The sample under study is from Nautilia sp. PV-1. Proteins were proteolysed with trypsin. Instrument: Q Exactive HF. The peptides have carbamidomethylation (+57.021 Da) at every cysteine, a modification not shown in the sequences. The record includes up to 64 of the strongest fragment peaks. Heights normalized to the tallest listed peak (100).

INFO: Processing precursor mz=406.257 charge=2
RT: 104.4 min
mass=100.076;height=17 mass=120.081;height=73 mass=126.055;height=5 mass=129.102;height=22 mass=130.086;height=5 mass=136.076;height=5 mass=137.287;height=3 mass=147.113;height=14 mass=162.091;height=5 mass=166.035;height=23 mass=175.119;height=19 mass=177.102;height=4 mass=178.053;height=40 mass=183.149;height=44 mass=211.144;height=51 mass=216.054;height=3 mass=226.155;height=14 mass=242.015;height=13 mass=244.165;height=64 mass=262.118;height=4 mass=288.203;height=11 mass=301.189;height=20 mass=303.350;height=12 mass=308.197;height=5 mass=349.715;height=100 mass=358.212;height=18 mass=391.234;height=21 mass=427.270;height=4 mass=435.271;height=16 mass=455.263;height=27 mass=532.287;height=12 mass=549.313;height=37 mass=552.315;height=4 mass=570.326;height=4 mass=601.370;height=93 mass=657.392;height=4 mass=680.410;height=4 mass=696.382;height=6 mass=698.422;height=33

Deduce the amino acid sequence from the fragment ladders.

The precursor ion (m/z 406.257, charge 2+) has a neutral mass of 810.499 Da.

Beginning at water plus a proton (19.018), read the y ions from the C-terminus:
y1 147.113: +128.095 = K
y2 244.165: +97.052 = P
y3 391.234: +147.069 = F
y5 601.370: +210.136 = maybe L/I + P; order not shown
y6 698.422: +97.052 = P
Step from the last y ion to MH+: 113.08 = L/I

b-ion ladder, read starting at the N-terminus, from a single proton (1.007):
b2 211.144: +210.137 = maybe L/I + P; order not shown
b3 308.197: +97.053 = P

b 308.197 plus y 391.234 differs from the neutral mass plus two protons by 113.08 = L/I

Peptide: IPPLFPK | calculated mass: 810.500 Da. The steps do not tell L from I, so the letters chosen there are not shown by the ladders.

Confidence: very high, 98%
Ion assignments:
y1 147.11
y2 244.17
y3 391.23
y5 601.37
y5 2+ 301.19
y6 698.42
y6 2+ 349.72
b2 211.14
b3 308.20
y1-H2O 129.10
y1-NH3 130.09
y2-H2O 226.16
a2 183.15
int. PLF 358.21
int. PPLF 455.26
int. PPLFP 552.32
imm(F) 120.08